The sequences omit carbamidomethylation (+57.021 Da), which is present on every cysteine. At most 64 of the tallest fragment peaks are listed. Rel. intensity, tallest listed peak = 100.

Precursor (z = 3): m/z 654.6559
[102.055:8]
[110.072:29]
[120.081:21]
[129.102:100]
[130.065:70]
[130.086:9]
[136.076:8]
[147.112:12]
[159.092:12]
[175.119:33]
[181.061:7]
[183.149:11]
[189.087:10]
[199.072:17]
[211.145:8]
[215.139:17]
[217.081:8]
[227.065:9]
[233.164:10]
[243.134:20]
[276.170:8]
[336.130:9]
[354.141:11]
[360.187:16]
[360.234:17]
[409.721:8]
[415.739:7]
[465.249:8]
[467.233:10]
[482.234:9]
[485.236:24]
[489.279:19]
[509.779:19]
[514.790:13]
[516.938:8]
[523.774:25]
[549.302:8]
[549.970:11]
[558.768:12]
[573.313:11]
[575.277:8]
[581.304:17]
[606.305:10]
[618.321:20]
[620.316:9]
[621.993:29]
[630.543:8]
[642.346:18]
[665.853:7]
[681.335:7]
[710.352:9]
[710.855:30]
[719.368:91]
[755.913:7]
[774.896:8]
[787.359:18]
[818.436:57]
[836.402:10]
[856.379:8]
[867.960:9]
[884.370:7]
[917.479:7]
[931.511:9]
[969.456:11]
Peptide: SEHKVWS[Phospho]PLVTEEGKR
Confidence in the match: 0.99
Modifications: phosphorylation on S7
Molecular formula: C83H133N24O29P
Precursor mass error: +2.6 ppm
Share of listed intensity explained: 50%
Bond coverage: 12 of 15
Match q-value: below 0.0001
From protein: PDZ and LIM domain protein 1 (PDLIM1, O00151)
Organism: Homo sapiens
Stretches of unproven order: S1-E2, W6-S7, G14-K15
Fragment annotation:
[102.055:8] [Imm-E]
[110.072:29] [Imm-H]
[120.081:21] [unassigned]
[129.102:100] [unassigned]
[130.065:70] [unassigned]
[130.086:9] [unassigned]
[136.076:8] [unassigned]
[147.112:12] [unassigned]
[159.092:12] [Imm-W]
[175.119:33] [y1]
[181.061:7] [unassigned]
[183.149:11] [PL-CO internal]
[189.087:10] [a2]
[199.072:17] [b2-H2O]
[211.145:8] [PL internal]
[215.139:17] [unassigned]
[217.081:8] [b2]
[227.065:9] [unassigned]
[233.164:10] [unassigned]
[243.134:20] [unassigned]
[276.170:8] [unassigned]
[336.130:9] [b3-H2O]
[354.141:11] [b3]
[360.187:16] [y6^2+]
[360.234:17] [y3]
[409.721:8] [y7^2+]
[415.739:7] [unassigned]
[465.249:8] [unassigned]
[467.233:10] [b8-H3PO4^2+]
[482.234:9] [b4]
[485.236:24] [unassigned]
[489.279:19] [y4]
[509.779:19] [unassigned]
[514.790:13] [y9^2+]
[516.938:8] [unassigned]
[523.774:25] [b9-H3PO4^2+]
[549.302:8] [y10-H3PO4^2+]
[549.970:11] [unassigned]
[558.768:12] [unassigned]
[573.313:11] [b10-H3PO4^2+]
[575.277:8] [unassigned]
[581.304:17] [b5]
[606.305:10] [unassigned]
[618.321:20] [y5]
[620.316:9] [unassigned]
[621.993:29] [precursor-H3PO4^3+]
[630.543:8] [unassigned]
[642.346:18] [y11-H3PO4^2+]
[665.853:7] [unassigned]
[681.335:7] [unassigned]
[710.352:9] [unassigned]
[710.855:30] [unassigned]
[719.368:91] [y6]
[755.913:7] [unassigned]
[774.896:8] [unassigned]
[787.359:18] [unassigned]
[818.436:57] [y7]
[836.402:10] [b7-H3PO4]
[856.379:8] [unassigned]
[867.960:9] [unassigned]
[884.370:7] [unassigned]
[917.479:7] [unassigned]
[931.511:9] [y8]
[969.456:11] [unassigned]

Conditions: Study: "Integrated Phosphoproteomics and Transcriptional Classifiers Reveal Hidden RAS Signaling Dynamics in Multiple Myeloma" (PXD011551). Sample: Homo sapiens. Sample conditions: health: multiple myeloma; strain: MM.1S; extract: phosphopeptide enrichment (Fe3+-IMAC). Protein cleavage by trypsin. Instrument: Q Exactive Plus; fragmentation: HCD.